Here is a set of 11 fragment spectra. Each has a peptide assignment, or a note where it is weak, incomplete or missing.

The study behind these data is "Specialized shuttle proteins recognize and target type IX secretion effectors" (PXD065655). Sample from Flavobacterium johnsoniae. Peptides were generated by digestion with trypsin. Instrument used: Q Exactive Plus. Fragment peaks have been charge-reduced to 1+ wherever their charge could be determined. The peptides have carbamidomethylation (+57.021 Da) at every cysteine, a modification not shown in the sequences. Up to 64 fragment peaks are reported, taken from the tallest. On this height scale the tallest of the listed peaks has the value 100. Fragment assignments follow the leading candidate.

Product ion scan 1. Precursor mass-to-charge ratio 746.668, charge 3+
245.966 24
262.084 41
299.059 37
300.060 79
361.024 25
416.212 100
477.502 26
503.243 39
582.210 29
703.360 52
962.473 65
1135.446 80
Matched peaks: {"416.21": "y4", "503.24": "y5", "703.36": "y7", "962.47": "y10", "262.08": "b2"}
Sequence: TCNNYNHCVLTSASISPDGK (0.90)
Bond coverage: 5 of 19
Protein's organism: Flavobacterium johnsoniae
Order taken from the database: T1-C2, N3-L10, T11-A13, S14-I15, P17-K20

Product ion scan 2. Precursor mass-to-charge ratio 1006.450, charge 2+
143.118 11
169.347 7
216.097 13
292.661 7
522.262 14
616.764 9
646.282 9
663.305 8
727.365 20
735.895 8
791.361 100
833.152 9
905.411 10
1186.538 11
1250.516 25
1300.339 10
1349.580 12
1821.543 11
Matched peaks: {"522.26": "y4", "791.36": "y7", "905.41": "y8", "1250.52": "y11", "1349.58": "y12", "663.31": "b6", "727.37": "y7-CH4SO", "616.76": "y11-H2O²⁺", "646.28": "b6-NH3", "143.12": "a2", "216.10": "internal NT"}
Sequence: AVNTNYVDETNPGDLM[Oxidation]DK (0.90)
Bond coverage: 5 of 17
Order taken from the database: A1-Y6, D8-T10, P12-D14, L15-K18

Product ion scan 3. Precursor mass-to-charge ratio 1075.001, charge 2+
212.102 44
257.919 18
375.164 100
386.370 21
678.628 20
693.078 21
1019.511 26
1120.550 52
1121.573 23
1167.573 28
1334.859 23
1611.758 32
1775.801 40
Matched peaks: {"1019.51": "y9", "1120.55": "y10", "1611.76": "y15", "212.10": "b2", "375.16": "b3"}
Sequence: NPYYGSSM[Oxidation]LTCGNVVETIK (0.90)
Bond coverage: 5 of 18
Order taken from the database: N1-P2, G5-L9, C11-K19

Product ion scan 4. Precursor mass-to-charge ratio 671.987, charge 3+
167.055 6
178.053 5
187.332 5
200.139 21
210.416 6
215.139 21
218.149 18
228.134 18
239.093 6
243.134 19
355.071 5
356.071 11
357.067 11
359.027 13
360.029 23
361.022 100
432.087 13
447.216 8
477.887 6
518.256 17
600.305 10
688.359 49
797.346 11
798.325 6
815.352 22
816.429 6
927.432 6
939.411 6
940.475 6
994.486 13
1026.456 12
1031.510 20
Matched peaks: {"218.15": "y2", "447.22": "y4", "518.26": "y5", "688.36": "y7", "816.43": "y8", "1031.51": "y10", "600.31": "y12²⁺", "243.13": "b2", "815.35": "b8", "200.14": "y2-H2O", "797.35": "b8-H2O", "798.33": "b8-NH3", "215.14": "a2"}
Sequence: LEATGDNNPASQQGLANDAK (0.90)
Bond coverage: 8 of 19
Order taken from the database: L1-E2, A3-N8, P9-A10, S11-Q12, G14-L15, N17-D18, A19-K20

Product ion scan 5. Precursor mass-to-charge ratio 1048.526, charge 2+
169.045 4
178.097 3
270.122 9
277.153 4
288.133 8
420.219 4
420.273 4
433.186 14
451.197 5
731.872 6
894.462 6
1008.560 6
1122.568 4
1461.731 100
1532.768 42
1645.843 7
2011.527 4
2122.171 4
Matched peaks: {"420.22": "y4", "894.46": "y8", "1122.57": "y10", "1461.73": "y13", "1532.77": "y14", "1645.84": "y15", "288.13": "b2", "451.20": "b3", "270.12": "b2-H2O", "433.19": "b3-H2O", "277.15": "internal YI"}
Sequence: WTYIAPNQDIFVVESGTR (0.90)
Bond coverage: 7 of 17
Protein's organism: Flavobacterium johnsoniae
Order taken from the database: W1-T2, P6-Q8, D9-I10, F11-E14, S15-R18

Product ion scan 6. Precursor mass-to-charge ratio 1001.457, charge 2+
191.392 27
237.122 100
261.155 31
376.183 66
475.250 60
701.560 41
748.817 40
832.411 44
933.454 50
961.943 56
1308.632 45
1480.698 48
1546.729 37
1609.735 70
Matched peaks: {"261.16": "y2", "376.18": "y3", "475.25": "y4", "832.41": "y7", "933.45": "y8", "1308.63": "y11", "1480.70": "y13", "1609.74": "y14", "237.12": "a2"}
Sequence: TYQETADLM[Oxidation]TTQQVDNK (0.99)
Bond coverage: 8 of 16
Order taken from the database: T1-Q3, T5-A6, D7-M9, T11-Q13, N16-K17

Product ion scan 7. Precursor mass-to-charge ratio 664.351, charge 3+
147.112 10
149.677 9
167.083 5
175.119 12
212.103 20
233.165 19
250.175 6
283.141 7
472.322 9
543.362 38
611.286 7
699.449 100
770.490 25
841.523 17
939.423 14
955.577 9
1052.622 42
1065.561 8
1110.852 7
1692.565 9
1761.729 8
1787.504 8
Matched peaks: {"175.12": "y1", "472.32": "y4", "543.36": "y5", "699.45": "y7", "770.49": "y8", "841.52": "y9", "955.58": "y10", "1052.62": "y11", "939.42": "b9", "212.10": "internal PN", "283.14": "internal PNA"}
Sequence: YLQGTSMASPNAAGVAALIR (0.60); FLQGTSM[Oxidation]ASPNAAGVAALIR (0.30)

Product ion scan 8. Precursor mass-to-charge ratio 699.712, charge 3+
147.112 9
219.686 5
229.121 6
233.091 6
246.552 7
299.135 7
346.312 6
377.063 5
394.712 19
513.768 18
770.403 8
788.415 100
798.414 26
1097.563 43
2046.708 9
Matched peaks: {"147.11": "y1", "788.42": "y7", "394.71": "y7²⁺", "798.41": "b7", "513.77": "b9²⁺", "1097.56": "b10", "770.40": "y7-H2O", "299.14": "internal PNS"}
Sequence: VGYHDLIIDALVPNSIETK (0.90)
Bond coverage: 5 of 18
Protein's organism: Flavobacterium johnsoniae
Order taken from the database: V1-I7, I8-D9, L11-V12, P13-T18

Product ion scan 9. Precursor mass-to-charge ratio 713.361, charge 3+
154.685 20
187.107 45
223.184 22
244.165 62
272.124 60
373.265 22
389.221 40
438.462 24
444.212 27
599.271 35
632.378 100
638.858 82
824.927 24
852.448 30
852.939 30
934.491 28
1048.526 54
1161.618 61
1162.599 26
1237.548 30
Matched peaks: {"244.17": "y2", "632.38": "y5", "1048.53": "y9", "1161.62": "y10", "852.45": "y16²⁺", "272.12": "b3", "187.11": "internal VS", "389.22": "internal PYK"}
Sequence: GDVYSGAIDVIDVSDPYKPK (0.90)
Bond coverage: 6 of 19
Protein's organism: Flavobacterium johnsoniae
Order taken from the database: G1-V3, S5-V10, D12-D15, P16-K18, P19-K20

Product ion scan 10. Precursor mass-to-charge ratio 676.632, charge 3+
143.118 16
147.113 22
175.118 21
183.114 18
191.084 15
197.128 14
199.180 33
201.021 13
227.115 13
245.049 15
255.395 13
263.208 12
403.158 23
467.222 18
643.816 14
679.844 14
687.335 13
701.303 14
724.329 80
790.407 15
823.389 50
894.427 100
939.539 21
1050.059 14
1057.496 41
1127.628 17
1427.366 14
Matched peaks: {"175.12": "y1", "467.22": "y3", "724.33": "y5", "823.39": "y6", "894.43": "y7", "1057.50": "y8", "191.08": "a2"}
Sequence: MSFESFNQYAVQEYER (0.90)
Bond coverage: 6 of 15
Protein's organism: Flavobacterium johnsoniae
Order taken from the database: M1-Q8, Q12-E13, Y14-E15

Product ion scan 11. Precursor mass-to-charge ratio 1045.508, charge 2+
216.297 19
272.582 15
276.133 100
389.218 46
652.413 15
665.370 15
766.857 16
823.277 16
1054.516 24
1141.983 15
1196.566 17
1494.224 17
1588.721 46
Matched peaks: {"1054.52": "y9", "1196.57": "y11", "1588.72": "y14", "276.13": "b2", "389.22": "b3"}
Sequence: FQLINDYAANYETLTDAK (0.90)
Bond coverage: 5 of 17
Order taken from the database: F1-Q2, N5-Y7, N10-K18